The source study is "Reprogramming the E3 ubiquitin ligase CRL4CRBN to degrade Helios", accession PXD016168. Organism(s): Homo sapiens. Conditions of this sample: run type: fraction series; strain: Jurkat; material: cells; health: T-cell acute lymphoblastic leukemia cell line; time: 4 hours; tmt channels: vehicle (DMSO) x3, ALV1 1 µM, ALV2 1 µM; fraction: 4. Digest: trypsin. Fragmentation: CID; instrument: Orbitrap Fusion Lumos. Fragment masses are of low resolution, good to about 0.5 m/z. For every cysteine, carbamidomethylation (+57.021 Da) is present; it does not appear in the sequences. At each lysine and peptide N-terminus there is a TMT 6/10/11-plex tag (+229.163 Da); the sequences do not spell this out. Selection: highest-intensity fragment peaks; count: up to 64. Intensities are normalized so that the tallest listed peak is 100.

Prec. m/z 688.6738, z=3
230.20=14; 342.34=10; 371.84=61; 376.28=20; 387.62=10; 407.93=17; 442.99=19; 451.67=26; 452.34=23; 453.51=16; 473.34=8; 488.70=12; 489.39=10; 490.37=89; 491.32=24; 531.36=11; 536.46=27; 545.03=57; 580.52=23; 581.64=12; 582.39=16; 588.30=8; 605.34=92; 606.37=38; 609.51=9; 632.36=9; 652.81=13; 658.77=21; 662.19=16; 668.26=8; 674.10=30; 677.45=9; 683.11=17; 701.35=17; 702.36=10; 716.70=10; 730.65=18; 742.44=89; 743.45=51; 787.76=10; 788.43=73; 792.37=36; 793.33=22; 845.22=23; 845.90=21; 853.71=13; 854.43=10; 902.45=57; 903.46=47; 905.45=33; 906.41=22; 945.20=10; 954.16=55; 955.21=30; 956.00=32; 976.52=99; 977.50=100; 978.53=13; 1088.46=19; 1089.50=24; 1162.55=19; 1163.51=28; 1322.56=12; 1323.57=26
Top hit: ETATCLAWCHDNK 0.99
PTMs: only the fixed ones
Formula: C82[13C]8H140N22[15N]2O27S2
Precursor error: +1.2 ppm
Intensity explained: 54%
Source protein: E3 ubiquitin-protein transferase MAEA (MAEA, Q7L5Y9)
Species: Homo sapiens
Annotated peaks:
m/z 371.84: y4++
m/z 376.28: y1
m/z 473.34: y2-NH3
m/z 488.70: b7++
m/z 490.37: y2
m/z 491.32: y2 13C
m/z 531.36: b3
m/z 545.03: y6++
m/z 580.52: y7++
m/z 588.30: y3-NH3
m/z 605.34: y3
m/z 606.37: y3 13C
m/z 632.36: b4
m/z 652.81: b9-H2O++
m/z 716.70: y9++
m/z 730.65: b10++
m/z 742.44: y4
m/z 743.45: y4 13C
m/z 787.76: b11++
m/z 792.37: b5
m/z 793.33: b5 13C
m/z 853.71: y12++
m/z 902.45: y5
m/z 905.45: b6
m/z 906.41: b6 13C
m/z 976.52: b7
m/z 1088.46: y6
m/z 1162.55: b8
m/z 1322.56: b9